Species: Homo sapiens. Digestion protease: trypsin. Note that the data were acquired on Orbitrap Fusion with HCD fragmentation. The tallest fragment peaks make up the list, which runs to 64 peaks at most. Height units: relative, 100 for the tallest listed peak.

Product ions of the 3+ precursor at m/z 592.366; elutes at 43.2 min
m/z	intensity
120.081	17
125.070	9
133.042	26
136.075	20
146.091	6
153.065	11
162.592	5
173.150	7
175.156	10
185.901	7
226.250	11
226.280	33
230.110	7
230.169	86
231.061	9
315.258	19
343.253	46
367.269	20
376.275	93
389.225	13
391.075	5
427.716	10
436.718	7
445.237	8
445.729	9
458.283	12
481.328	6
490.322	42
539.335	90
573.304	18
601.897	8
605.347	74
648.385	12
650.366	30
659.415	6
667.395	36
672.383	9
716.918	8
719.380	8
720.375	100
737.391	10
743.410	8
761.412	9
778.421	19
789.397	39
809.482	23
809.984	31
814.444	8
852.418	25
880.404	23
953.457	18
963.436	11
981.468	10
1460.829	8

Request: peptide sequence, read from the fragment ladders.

The 3+ precursor at m/z 592.366 corresponds to a neutral mass of 1774.076 Da.

b ions: N-terminus first, starting mass one proton (1.007):
b1 343.253: +342.246 = L/I with the terminal +229.16
b2 458.283: +115.030 = D
b3 573.304: +115.021 = D
b4 672.383: +99.079 = V
b5 743.410: +71.027 = A
b6 814.444: +71.034 = A
From the final b ion to the whole peptide (MH+ minus water): 942.63 = an unresolved gap

Result: (tmt)-LDDVAA[942.63], incomplete where a mass is shown. Each L may be isoleucine.

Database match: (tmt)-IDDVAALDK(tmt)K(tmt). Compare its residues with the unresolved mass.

The gap of 942.63 is LDK(tmt)K(tmt), calculated 942.627.
Calculated mass 1774.081 Da; observed 1774.076 Da.

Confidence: very strong
Peak labels: 376.28 y1, 367.27 y2++, 481.33 y4++, 601.90 y7++, 659.42 y8++, 716.92 y9++, 343.25 b1, 458.28 b2, 573.30 b3, 672.38 b4, 743.41 b5, 814.44 b6, 315.26 a1, 230.17 intact tag